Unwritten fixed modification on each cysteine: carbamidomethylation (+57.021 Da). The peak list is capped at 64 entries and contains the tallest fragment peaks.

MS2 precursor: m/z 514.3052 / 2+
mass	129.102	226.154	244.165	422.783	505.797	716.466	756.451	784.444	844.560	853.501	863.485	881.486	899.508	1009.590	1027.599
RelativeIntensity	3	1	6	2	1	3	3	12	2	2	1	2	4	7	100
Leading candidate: FPRKPSAPK (prob. 90%)
Mods: none
Chemical formula: C48H78N14O11
Explained intensity: 88%
Cleavages seen: 2 of 8
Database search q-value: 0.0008
Stretches of unproven order: F1-A7
Peak assignments:
y1-18	129.102
y2-18	226.154
y2	244.165
parent-17^2	505.797
a7	756.451
b7	784.444
a8	853.501
b8-18	863.485
b8	881.486
parent	1027.599

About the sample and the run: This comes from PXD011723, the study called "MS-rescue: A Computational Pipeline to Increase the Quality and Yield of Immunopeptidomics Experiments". Source organism: Homo sapiens. There was no protease digestion in this experiment. MS/MS acquired on Orbitrap Fusion Lumos.